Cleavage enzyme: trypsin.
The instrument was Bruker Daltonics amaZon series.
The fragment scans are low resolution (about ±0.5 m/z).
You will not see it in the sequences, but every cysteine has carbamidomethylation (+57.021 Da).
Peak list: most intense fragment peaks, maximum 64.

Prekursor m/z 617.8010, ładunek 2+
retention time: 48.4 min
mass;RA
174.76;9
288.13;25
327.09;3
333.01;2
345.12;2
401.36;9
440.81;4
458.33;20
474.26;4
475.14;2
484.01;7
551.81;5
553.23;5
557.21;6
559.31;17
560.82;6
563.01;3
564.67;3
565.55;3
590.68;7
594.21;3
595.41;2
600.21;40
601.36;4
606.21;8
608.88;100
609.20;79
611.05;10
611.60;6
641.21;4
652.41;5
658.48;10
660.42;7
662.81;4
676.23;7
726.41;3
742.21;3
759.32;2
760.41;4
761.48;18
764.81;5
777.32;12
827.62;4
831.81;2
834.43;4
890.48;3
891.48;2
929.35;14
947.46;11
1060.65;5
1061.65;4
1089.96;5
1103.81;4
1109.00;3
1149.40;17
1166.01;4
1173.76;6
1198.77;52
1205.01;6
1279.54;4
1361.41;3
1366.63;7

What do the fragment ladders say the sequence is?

For precursor m/z 617.8010 and charge 2+: neutral mass 1233.587 Da.

We read the y series from the C-terminus, starting from water plus a proton (19.018):
y2 288.13: +269.11 = a mass that would fit L/I + R
y3 401.36: +113.23 = L/I
y4 458.33: +56.97 = G
y5 559.31: +100.98 = T
y6 660.42: +101.11 = T
y7 761.48: +101.06 = T
y8 890.48: +129.00 = E
From the end of the y ladder to the whole peptide (MH+): 344.11 = a gap, left open

b ions in order from the N-terminus, measured from a proton (1.007):
b ion 345.12: +344.11 = a gap, left open
b ion 474.26: +129.14 = E
b ion 676.23: +201.97 = a mass that would fit A + M, or D + S, or T + T
b ion 777.32: +101.09 = T
b ion 834.43: +57.11 = G
b ion 947.46: +113.03 = L/I
b ion 1060.65: +113.19 = L/I
Remainder from the last b ion to MH+ minus water: 155.93 = R

Putting the steps together: <gap 344.11>ETTTGLLR. This is not a full sequence. Read L as L or I.

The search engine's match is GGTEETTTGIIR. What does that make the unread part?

- GGTE: calculated 344.133, observed 344.11
The peptide's calculated mass is 1233.620 Da.

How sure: very strong, 99%
Peak identities:
m/z 288.13: y2
m/z 327.09: b4-H2O
m/z 345.12: b4
m/z 401.36: y3
m/z 458.33: y4
m/z 474.26: b5
m/z 557.21: b6-H2O
m/z 559.31: y5
m/z 560.82: y10 2+
m/z 608.88: precursor-H2O 2+
m/z 660.42: y6
m/z 676.23: b7
m/z 759.32: b8-H2O
m/z 761.48: y7
m/z 777.32: b8
m/z 834.43: b9
m/z 890.48: y8
m/z 929.35: b10-H2O
m/z 947.46: b10
m/z 1060.65: b11